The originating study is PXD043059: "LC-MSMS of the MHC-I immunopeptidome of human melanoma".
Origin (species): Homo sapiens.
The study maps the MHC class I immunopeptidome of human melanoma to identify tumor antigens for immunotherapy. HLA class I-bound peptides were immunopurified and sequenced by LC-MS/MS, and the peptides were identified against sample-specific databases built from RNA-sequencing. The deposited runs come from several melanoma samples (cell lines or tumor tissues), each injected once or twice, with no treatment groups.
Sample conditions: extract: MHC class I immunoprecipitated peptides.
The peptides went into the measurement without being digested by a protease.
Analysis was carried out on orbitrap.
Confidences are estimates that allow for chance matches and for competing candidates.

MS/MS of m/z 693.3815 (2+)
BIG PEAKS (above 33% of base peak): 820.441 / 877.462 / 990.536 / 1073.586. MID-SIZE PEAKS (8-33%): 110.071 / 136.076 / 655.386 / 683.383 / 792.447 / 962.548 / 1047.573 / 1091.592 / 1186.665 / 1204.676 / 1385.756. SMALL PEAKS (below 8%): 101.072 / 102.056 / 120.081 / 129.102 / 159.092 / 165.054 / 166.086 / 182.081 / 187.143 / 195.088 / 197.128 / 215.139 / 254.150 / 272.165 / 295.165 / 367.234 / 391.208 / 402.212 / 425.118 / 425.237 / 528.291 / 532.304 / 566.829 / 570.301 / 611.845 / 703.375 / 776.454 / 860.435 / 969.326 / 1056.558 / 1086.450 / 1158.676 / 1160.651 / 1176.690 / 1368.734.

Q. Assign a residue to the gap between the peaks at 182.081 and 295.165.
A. The match is leucine or isoleucine (L/I): gap 113.084, residue mass 113.084.

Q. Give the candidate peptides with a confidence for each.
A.
1. RVEANLHGLTLY | secure

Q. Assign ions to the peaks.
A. 182.08 [y1], 295.17 [y2], 703.38 [y6], 570.30 [b5], 683.38 [b6], 820.44 [b7], 877.46 [b8], 990.54 [b9], 1091.59 [b10], 1204.68 [b11], 402.21 [b7-NH3 2+], 860.44 [b8-NH3], 1073.59 [b10-H2O], 1186.67 [b11-H2O], 655.39 [a6], 792.45 [a7], 962.55 [a9], 1176.69 [a11], 1385.76 [p], 187.14 [int(LT-CO)], 195.09 [int(HG)], 197.13 [int(LT-H2O)], 215.14 [int(LT)], 102.06 [imm. E], 110.07 [imm. H], 136.08 [imm. Y]

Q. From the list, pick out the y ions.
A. y1, y2 and y6.

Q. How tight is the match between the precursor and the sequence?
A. m/z (calc) = 693.3804; error = +1.5 ppm.